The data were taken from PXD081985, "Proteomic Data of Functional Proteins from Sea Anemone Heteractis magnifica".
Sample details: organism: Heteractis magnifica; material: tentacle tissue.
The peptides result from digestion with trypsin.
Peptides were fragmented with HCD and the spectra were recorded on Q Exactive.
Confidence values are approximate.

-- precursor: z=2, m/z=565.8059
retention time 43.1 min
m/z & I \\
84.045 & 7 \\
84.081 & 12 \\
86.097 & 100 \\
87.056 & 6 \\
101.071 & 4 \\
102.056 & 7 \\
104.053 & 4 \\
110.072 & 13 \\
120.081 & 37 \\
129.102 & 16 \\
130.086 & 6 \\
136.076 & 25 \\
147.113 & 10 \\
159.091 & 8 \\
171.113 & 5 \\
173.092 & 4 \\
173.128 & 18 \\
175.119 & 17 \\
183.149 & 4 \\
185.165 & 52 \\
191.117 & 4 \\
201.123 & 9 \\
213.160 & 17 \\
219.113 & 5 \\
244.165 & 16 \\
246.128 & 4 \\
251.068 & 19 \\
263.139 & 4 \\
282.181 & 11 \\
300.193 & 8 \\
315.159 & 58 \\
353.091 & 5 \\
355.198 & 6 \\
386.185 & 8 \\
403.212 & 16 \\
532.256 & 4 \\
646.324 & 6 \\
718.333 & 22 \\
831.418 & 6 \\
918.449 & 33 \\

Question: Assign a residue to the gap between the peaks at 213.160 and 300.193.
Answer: Gap: 87.033 | Match: serine (S) | Residue mass: 87.032

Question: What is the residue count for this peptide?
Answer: Residues: 9.

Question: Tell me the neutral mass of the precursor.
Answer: That works out to 1129.597 Da: (m/z − 1.00728) × 2.

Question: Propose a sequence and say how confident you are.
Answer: LVSIWEPMR (confident, 99%)

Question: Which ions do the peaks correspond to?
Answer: 84.045 imm E-H2O; 86.097 imm L/I; 102.056 imm E; 104.053 imm M; 159.091 imm W; 173.128 int(SI-CO); 175.119 y1; 185.165 a2; 201.123 int(SI); 213.160 b2; 282.181 b3-H2O; 300.193 b3; 386.185 y3-NH3; 403.212 y3; 532.256 y4; 718.333 y5; 831.418 y6; 918.449 y7

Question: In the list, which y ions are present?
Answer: y1, y3, y4, y5, y6 and y7.

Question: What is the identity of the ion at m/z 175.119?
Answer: m/z 175.119 represents y1, namely the last residue (R), charge 1+.

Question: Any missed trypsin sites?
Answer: Zero missed sites.

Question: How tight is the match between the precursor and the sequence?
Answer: The calculated m/z is 565.8050, so the error is +1.6 ppm.